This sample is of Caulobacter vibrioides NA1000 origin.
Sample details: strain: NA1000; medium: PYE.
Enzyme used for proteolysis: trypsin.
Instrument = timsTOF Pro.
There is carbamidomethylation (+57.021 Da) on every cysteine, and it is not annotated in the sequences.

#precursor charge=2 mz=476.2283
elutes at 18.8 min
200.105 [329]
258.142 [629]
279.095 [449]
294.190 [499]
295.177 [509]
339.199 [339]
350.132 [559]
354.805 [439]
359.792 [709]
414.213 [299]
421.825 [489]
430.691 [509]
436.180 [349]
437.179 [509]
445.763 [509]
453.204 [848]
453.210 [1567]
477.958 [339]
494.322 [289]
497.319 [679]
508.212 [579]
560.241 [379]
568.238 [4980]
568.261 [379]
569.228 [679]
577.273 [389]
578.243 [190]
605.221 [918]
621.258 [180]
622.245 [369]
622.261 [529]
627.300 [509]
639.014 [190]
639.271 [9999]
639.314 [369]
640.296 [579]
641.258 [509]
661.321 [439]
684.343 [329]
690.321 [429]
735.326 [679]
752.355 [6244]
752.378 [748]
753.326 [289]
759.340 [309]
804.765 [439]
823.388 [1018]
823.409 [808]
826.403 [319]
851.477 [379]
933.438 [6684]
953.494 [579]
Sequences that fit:
1) QALADYDR - 99%
Mass error: -3.9 ppm
Cleavages seen: 5 of 7
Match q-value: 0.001
Order taken from the database: Y6-R8
Matched peaks: {"b2": 200.105, "int(DY)": 279.095, "b3-H2O": 295.177, "int(ADY)": 350.132, "y3-NH3": 436.180, "y3": 453.210, "y4": 568.238, "y5-H2O": 621.258, "y5-NH3": 622.245, "y5": 639.271, "y6-NH3": 735.326, "y6": 752.355, "b7-H2O": 759.340, "y7": 823.388}